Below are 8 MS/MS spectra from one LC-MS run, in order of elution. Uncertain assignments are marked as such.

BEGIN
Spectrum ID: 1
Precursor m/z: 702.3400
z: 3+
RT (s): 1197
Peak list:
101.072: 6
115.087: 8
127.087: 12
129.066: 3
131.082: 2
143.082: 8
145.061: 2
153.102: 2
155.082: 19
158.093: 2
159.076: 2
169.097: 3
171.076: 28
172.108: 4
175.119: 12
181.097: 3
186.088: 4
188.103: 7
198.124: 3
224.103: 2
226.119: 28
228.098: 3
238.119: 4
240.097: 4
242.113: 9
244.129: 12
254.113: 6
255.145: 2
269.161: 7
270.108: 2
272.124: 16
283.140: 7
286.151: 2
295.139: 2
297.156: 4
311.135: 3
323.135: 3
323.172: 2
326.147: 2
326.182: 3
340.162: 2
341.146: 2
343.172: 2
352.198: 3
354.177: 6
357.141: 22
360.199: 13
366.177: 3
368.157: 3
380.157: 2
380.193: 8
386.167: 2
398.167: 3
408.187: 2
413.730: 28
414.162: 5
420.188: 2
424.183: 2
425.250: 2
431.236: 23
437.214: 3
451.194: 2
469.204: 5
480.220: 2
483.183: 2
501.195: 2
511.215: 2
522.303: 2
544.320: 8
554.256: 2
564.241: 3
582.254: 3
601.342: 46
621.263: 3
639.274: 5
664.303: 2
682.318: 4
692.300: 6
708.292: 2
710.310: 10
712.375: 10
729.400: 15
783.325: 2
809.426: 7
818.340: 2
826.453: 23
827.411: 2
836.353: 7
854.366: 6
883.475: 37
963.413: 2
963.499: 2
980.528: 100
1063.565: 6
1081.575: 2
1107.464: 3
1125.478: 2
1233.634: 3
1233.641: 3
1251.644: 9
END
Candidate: GSP[+15.9949]GADGPAGAP[+15.9949]GTPGPQGIAGQR [leaning]
Observed mass: 2103.998 Da
Peak assignments: 101.072 Imm-Q | 127.087 int(GP-CO) | 129.066 int(GA) | 131.082 int(GT-CO) | 143.082 int(P[+15.9949]G-CO) | 145.061 b2 | 155.082 int(GP) | 158.093 y1-NH3 | 159.076 int(GT) | 169.097 int(PA) | 171.076 int(P[+15.9949]G) | 175.119 y1 | 186.088 int(QG) | 198.124 int(PQ-CO) | 226.119 int(PQ) | 240.097 b3-H2O | 242.113 int(P[+15.9949]GA) | 254.113 int(P[+15.9949]GT-H2O) | 270.108 int(DGP) | 272.124 int(P[+15.9949]GT) | 283.140 int(GPQ) | 286.151 y2-NH3 | 297.156 int(PAGA) | 340.162 int(GPQG) | 341.146 int(ADGP) | 343.172 y3-NH3 | 357.141 int(P[+15.9949]GAD) | 360.199 y3 | 368.157 b5-H2O | 380.193 int(PGPQ) | 386.167 b5 | 413.730 y8^2+ | 414.162 int(P[+15.9949]GADG) | 431.236 y4 | 437.214 int(PGPQG) | 483.183 b6-H2O | 501.195 b6 | 511.215 int(P[+15.9949]GADGP) | 544.320 y5 | 601.342 y6 | 708.292 b9-H2O | 712.375 y7-NH3 | 729.400 y7 | 783.325 b10 | 809.426 y8-NH3 | 826.453 y8 | 836.353 b11-H2O | 854.366 b11 | 883.475 y9 | 963.499 y10-NH3 | 980.528 y10 | 1063.565 y11-H2O | 1081.575 y11 | 1107.464 b14-H2O | 1125.478 b14 | 1233.634 y13-H2O | 1251.644 y13

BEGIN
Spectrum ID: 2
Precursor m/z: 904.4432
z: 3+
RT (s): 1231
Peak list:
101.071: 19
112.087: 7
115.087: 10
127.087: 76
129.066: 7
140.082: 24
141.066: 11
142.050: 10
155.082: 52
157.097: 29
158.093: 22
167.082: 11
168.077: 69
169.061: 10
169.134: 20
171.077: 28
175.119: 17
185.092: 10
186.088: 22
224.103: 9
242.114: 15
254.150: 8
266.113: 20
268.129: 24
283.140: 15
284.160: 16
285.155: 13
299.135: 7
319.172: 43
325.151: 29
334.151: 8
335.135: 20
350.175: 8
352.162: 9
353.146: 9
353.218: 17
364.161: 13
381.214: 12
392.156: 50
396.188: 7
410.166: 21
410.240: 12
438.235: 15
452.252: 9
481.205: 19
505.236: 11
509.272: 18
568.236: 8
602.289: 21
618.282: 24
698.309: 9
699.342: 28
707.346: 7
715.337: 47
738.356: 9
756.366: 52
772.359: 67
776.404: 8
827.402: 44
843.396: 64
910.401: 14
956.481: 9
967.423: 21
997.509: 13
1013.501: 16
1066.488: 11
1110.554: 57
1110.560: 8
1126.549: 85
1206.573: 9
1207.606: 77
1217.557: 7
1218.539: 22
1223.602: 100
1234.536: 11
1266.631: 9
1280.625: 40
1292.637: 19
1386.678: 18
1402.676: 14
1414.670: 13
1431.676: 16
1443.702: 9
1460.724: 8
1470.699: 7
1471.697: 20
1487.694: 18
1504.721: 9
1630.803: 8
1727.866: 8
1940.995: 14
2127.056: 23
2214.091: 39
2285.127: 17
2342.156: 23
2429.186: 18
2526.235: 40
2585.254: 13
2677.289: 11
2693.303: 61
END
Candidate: QGPSGASGERGPPGPVGPP[+15.9949]GLAGPP[+15.9949]GESGR [tentative] / QGPSGASGERGPPGPVGPP[+15.9949]GLAGP[+15.9949]PGESGR [doubtful]
Localization is not certain.
Observed mass: 2710.308 Da
Peak assignments, taking the likeliest candidate: 101.071 a1 | 112.087 Imm-R-NH3 | 127.087 int(GP-CO) | 129.066 int(GA) | 155.082 int(GP) | 157.097 int(VG) | 158.093 a2 | 167.082 int(PS-H2O) | 168.077 b2-H2O | 169.061 b2-NH3 | 171.077 int(P[+15.9949]G) | 175.119 y1 | 185.092 int(PS) | 186.088 b2 | 224.103 int(GPS-H2O) | 242.114 int(GPS) | 254.150 int(GPV) | 266.113 b3-NH3 | 268.129 int(GPP[+15.9949]) | 283.140 b3 | 284.160 int(P[+15.9949]GL) | 299.135 int(GPSG) | 319.172 y3 | 325.151 int(GPP[+15.9949]G) | 352.162 b4-H2O | 353.146 b4-NH3 | 381.214 int(PP[+15.9949]GL) | 410.166 b5-NH3 | 452.252 int(PP[+15.9949]GLA) | 481.205 b6-NH3 | 505.236 y5 | 509.272 int(PP[+15.9949]GLAG) | 568.236 b7-NH3 | 618.282 y6 | 698.309 y7-NH3 | 707.346 b16-H2O^2+ | 715.337 y7 | 772.359 y8 | 843.396 y9 | 910.401 b10-NH3 | 956.481 y10 | 967.423 b11-NH3 | 1013.501 y11 | 1126.549 y12 | 1206.573 y13-NH3 | 1217.557 b14-H2O | 1223.602 y13 | 1280.625 y14 | 1414.670 b16-NH3 | 1470.699 b17-H2O | 1471.697 b17-NH3 | 1727.866 y19 | 1940.995 y21 | 2127.056 y23 | 2214.091 y24 | 2285.127 y25 | 2342.156 y26 | 2429.186 y27 | 2526.235 y28

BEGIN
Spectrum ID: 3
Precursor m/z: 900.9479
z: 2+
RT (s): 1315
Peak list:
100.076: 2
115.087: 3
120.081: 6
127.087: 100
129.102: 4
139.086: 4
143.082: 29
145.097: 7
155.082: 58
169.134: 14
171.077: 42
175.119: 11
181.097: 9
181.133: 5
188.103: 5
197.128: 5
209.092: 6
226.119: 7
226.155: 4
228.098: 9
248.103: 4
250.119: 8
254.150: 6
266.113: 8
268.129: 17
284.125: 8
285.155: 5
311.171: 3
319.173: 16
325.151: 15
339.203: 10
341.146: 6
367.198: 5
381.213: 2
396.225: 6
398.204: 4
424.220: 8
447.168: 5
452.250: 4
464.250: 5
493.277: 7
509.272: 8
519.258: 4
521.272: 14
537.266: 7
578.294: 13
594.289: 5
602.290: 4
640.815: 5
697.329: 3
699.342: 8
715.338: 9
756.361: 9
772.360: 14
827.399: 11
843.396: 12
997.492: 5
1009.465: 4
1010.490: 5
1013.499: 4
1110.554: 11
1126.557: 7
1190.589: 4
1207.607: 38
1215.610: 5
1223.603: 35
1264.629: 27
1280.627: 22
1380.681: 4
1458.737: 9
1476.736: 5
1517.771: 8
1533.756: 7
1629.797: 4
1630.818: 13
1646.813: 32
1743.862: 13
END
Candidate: GPP[+15.9949]GPVGPP[+15.9949]GLAGPP[+15.9949]GESGR [doubtful] / GPP[+15.9949]GPVGPP[+15.9949]GLAGP[+15.9949]PGESGR [doubtful] / GPP[+15.9949]GP[+15.9949]VGPPGLAGPP[+15.9949]GESGR [doubtful] / GPP[+15.9949]GP[+15.9949]VGPPGLAGP[+15.9949]PGESGR [doubtful]
Localization is not certain.
Observed mass: 1799.881 Da
Peak assignments, taking the likeliest candidate: 127.087 a2 | 143.082 int(P[+15.9949]G-CO) | 155.082 b2 | 169.134 int(PV-CO) | 171.077 int(P[+15.9949]G) | 175.119 y1 | 197.128 int(PV) | 226.119 int(AGP) | 250.119 b3-H2O | 254.150 int(GPV) | 268.129 b3 | 311.171 int(GPVG) | 319.173 y3 | 325.151 b4 | 339.203 int(LAGP) | 367.198 int(P[+15.9949]GPV) | 381.213 int(PP[+15.9949]GL) | 424.220 int(P[+15.9949]GPVG) | 452.250 int(PP[+15.9949]GLA) | 464.250 int(PP[+15.9949]GPV) | 493.277 a6 | 509.272 int(PP[+15.9949]GLAG) | 521.272 b6 | 578.294 b7 | 640.815 y14^2+ | 697.329 y7-H2O | 715.338 y7 | 772.360 y8 | 827.399 b10-H2O | 843.396 y9 | 1013.499 y11 | 1126.557 y12 | 1223.603 y13 | 1280.627 y14 | 1458.737 y16-H2O | 1476.736 y16 | 1533.756 y17 | 1629.797 y18-NH3 | 1646.813 y18 | 1743.862 y19

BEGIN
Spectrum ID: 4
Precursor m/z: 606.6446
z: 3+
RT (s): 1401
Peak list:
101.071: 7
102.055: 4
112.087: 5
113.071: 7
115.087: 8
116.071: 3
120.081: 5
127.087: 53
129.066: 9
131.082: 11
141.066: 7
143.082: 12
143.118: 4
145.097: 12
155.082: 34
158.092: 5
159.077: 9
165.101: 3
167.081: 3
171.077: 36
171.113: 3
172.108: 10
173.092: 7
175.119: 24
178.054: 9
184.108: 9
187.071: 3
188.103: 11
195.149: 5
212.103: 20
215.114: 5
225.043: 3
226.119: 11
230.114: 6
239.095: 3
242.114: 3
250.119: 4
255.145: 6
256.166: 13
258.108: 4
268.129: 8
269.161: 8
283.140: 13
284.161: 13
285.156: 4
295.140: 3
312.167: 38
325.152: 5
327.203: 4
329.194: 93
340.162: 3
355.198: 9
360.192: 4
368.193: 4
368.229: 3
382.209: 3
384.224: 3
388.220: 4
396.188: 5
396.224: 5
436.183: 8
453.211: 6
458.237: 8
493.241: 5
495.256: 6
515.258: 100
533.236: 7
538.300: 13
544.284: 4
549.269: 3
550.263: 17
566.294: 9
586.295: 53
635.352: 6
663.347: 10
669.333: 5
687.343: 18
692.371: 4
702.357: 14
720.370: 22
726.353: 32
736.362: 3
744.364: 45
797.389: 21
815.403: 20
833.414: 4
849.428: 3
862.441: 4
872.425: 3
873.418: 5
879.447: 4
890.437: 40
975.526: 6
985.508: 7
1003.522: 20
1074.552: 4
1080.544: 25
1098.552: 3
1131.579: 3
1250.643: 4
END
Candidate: GPP[+15.9949]GPQGLP[+15.9949]GLAGTAGEPGR [leaning]
Observed mass: 1816.912 Da
Peak assignments: 101.071 Imm-Q | 102.055 Imm-E | 112.087 Imm-R-NH3 | 127.087 a2 | 129.066 int(AG) | 131.082 int(GT-CO) | 141.066 int(GT-H2O) | 143.082 int(P[+15.9949]G-CO) | 143.118 int(GL-CO) | 145.097 int(TA-CO) | 155.082 b2 | 158.092 y1-NH3 | 159.077 int(GT) | 165.101 y3^2+ | 171.077 int(P[+15.9949]G) | 171.113 int(GL) | 173.092 int(TA) | 175.119 y1 | 187.071 int(GE) | 212.103 int(AGT-H2O) | 215.114 y2-NH3 | 226.119 int(PQ) | 230.114 int(AGT) | 250.119 b3-H2O | 258.108 int(AGE) | 268.129 b3 | 283.140 int(GPQ) | 284.161 int(GLP[+15.9949]) | 312.167 y3-NH3 | 325.152 b4 | 329.194 y3 | 340.162 int(GPQG) | 355.198 int(P[+15.9949]GLA) | 396.188 int(P[+15.9949]GPQ) | 396.224 int(PQGL) | 453.211 int(P[+15.9949]GPQG) | 458.237 y4 | 493.241 int(PP[+15.9949]GPQ) | 515.258 y5 | 533.236 b6-NH3 | 550.263 b6 | 566.294 int(P[+15.9949]GPQGL) | 586.295 y6 | 669.333 y7-H2O | 687.343 y7 | 692.371 a8 | 702.357 b8-H2O | 720.370 b8 | 726.353 y8-H2O | 744.364 y8 | 797.389 y9-H2O | 815.403 y9 | 833.414 b9 | 862.441 a10 | 872.425 b10-H2O | 873.418 b10-NH3 | 890.437 b10 | 975.526 a11 | 985.508 y11 | 1003.522 b11 | 1074.552 b12 | 1080.544 y12-H2O | 1098.552 y12 | 1131.579 b13 | 1250.643 y14-H2O

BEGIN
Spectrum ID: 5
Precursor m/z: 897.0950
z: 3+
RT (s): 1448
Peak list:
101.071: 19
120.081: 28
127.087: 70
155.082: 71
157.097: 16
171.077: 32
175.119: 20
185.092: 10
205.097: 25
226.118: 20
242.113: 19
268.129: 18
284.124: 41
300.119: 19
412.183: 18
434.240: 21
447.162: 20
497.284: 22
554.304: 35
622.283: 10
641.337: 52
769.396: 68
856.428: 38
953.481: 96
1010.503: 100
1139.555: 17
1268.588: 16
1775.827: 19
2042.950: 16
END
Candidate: GFSGLQGPP[+15.9949]GPP[+15.9949]GSPGEQGPSGASGPAGPR [doubtful] / GFSGLQGPP[+15.9949]GPPGSP[+15.9949]GEQGPSGASGPAGPR [doubtful] / GFSGLQGPPGPP[+15.9949]GSP[+15.9949]GEQGPSGASGPAGPR [doubtful]
Localization is not certain.
Observed mass: 2688.263 Da
Peak assignments, taking the likeliest candidate: 101.071 Imm-Q | 120.081 Imm-F | 127.087 int(GP-CO) | 155.082 int(GP) | 157.097 int(SP-CO) | 171.077 int(P[+15.9949]G) | 175.119 y1 | 185.092 int(SP) | 205.097 b2 | 226.118 int(GPA) | 242.113 int(GSP) | 268.129 int(GPP[+15.9949]) | 284.124 int(PGE) | 412.183 int(PGEQ) | 497.284 y5 | 554.304 y6 | 641.337 y7 | 769.396 y9 | 856.428 y10 | 953.481 y11 | 1010.503 y12 | 1268.588 b14 | 1775.827 y20 | 2042.950 y23

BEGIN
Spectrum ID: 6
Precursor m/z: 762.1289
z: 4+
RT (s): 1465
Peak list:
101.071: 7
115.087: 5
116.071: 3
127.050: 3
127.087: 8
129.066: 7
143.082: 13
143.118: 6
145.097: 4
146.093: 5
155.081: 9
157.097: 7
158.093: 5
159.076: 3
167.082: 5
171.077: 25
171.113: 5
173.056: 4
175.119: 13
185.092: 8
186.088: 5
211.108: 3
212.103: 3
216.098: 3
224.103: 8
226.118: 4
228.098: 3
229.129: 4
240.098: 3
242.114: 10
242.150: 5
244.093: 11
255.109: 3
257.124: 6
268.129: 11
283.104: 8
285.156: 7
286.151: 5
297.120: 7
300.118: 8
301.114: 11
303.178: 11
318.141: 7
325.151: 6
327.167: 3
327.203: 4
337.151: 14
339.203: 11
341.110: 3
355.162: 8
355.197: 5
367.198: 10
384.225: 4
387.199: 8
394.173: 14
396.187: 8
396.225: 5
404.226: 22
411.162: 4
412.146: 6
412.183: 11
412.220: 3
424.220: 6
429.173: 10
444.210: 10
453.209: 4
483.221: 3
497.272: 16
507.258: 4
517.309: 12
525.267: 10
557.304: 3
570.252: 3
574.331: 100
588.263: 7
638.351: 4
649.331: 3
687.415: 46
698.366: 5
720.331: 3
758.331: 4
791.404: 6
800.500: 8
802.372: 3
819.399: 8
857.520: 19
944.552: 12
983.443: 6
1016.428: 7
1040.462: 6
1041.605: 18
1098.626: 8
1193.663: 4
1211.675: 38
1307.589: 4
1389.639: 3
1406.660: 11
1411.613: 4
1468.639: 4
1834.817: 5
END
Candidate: GDAGQP[+15.9949]GEKGSP[+15.9949]GP[+15.9949]QGPP[+15.9949]GVP[+15.9949]GPSGLIGITGAR [leaning]
Observed mass: 3044.486 Da
Peak assignments: 101.071 Imm-Q | 127.087 int(GP-CO) | 129.066 int(AG) | 143.082 int(P[+15.9949]G-CO) | 143.118 int(GL-CO) | 155.081 int(GP) | 157.097 int(GV) | 158.093 y1-NH3 | 159.076 int(TG) | 167.082 int(PS-H2O) | 171.077 int(P[+15.9949]G) | 171.113 int(GL) | 173.056 b2 | 175.119 y1 | 185.092 int(PS) | 186.088 int(GQ) | 211.108 int(PP[+15.9949]) | 216.098 a3 | 229.129 y2-NH3 | 242.114 int(QP[+15.9949]) | 244.093 b3 | 257.124 int(AGQ) | 268.129 int(GPP[+15.9949]) | 283.104 b4-H2O | 286.151 y3-NH3 | 300.118 int(P[+15.9949]GE) | 301.114 b4 | 303.178 y3 | 325.151 int(GPP[+15.9949]G) | 327.167 int(GVP[+15.9949]G) | 355.162 int(P[+15.9949]GPS) | 355.197 int(PSGL) | 367.198 int(PP[+15.9949]GV) | 387.199 y4-NH3 | 396.187 int(P[+15.9949]QGP) | 404.226 y4 | 411.162 b5-H2O | 412.146 b5-NH3 | 412.183 int(P[+15.9949]GP[+15.9949]Q) | 429.173 b5 | 517.309 y5 | 525.267 int(P[+15.9949]GPSGL) | 557.304 y6-NH3 | 574.331 y6 | 687.415 y7 | 800.500 y8 | 857.520 y9 | 944.552 y10 | 1041.605 y11 | 1098.626 y12 | 1193.663 y13-H2O | 1211.675 y13 | 1411.613 b15 | 1468.639 b16 | 1834.817 b20

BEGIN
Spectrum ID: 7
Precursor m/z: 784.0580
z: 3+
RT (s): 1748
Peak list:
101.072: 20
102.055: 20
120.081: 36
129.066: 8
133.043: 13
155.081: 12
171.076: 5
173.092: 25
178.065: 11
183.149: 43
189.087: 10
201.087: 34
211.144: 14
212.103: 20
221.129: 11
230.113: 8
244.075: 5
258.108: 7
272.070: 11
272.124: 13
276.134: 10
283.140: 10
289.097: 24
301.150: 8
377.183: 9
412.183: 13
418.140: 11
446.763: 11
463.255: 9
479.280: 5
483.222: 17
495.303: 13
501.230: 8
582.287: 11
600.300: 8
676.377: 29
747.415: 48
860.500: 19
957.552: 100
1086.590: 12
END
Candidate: AEAGTAVTFQC[+57.0215]QEPLAGRPSLF [fairly confident]
Chemical formula: C103H160N28O33S; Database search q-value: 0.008; Observed mass: 2349.152 Da
Peak assignments: 101.072 Imm-Q | 102.055 Imm-E | 120.081 Imm-F | 129.066 int(AG) | 133.043 Imm-C(cam) | 173.092 a2 | 183.149 int(PL-CO) | 201.087 b2 | 211.144 int(PL) | 212.103 int(AGT-H2O) | 230.113 int(AGT) | 258.108 int(QE) | 272.124 b3 | 276.134 int(FQ) | 289.097 int(QC[+57.0215]) | 301.150 int(AGTA) | 377.183 int(TFQ) | 412.183 b5-H2O | 418.140 int(C[+57.0215]QE) | 463.255 y4 | 479.280 y9^2+ | 483.222 b6-H2O | 495.303 int(PLAGR) | 501.230 b6 | 582.287 b7-H2O | 600.300 b7 | 676.377 y6 | 747.415 y7 | 860.500 y8 | 957.552 y9 | 1086.590 y10

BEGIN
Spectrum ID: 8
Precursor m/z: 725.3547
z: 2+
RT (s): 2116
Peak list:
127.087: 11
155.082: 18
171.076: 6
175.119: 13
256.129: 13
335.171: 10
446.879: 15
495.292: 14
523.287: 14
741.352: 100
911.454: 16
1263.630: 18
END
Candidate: unassigned
Observed mass: 1448.695 Da

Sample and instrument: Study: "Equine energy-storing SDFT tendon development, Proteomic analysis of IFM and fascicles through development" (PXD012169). The biological source of the sample is Equus caballus. Experimental condition: material: superficial digital flexor tendon fascicles; time: 1-2 years. Digestion of the proteins employed trypsin. The data come from Q Exactive.